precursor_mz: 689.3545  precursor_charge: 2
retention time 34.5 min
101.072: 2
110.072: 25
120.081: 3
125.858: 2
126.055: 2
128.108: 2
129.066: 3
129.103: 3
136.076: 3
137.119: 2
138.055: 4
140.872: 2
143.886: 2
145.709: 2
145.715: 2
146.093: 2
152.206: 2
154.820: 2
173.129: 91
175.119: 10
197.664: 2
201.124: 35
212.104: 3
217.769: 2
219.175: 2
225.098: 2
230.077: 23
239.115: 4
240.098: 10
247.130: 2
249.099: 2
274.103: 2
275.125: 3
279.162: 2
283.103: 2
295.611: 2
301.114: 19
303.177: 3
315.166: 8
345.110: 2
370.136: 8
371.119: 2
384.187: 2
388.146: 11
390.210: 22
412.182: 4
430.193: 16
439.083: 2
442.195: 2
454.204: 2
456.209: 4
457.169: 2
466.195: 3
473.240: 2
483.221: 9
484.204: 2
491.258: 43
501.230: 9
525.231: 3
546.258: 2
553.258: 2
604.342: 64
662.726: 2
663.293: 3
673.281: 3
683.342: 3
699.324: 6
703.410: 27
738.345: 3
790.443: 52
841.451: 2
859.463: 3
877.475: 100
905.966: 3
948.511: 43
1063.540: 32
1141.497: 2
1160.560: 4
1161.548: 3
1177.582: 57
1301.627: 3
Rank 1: SINDASSVLTSQR [near certain, 99%]
Calculated mass: 1376.6896 Da
Explained intensity: 81%
Bond coverage: 11 of 12
Taxon: Homo sapiens
Precursor neutral mass: 1376.694 Da
Order not shown by the fragments: S1-I2
Labelled peaks: 101.07: immonium Q | 173.13: a2 | 175.12: y1 | 201.12: b2 | 230.08: internal ND | 274.10: internal DAS | 301.11: internal NDA | 303.18: y2 | 315.17: b3 | 388.15: internal NDAS | 390.21: y3 | 412.18: b4-H2O | 430.19: b4 | 473.24: a5 | 483.22: b5-H2O | 484.20: b5-NH3 | 491.26: y4 | 501.23: b5 | 604.34: y5 | 703.41: y6 | 790.44: y7 | 859.46: y8-H2O | 877.48: y8 | 948.51: y9 | 1063.54: y10 | 1160.56: y11-NH3 | 1177.58: y11

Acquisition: The sample derives from Homo sapiens. The sample: strain: U2OS; material: cells; method: Q Exactive HF; fraction: F4. The peptides result from digestion with trypsin. MS2 fragmentation method: HCD.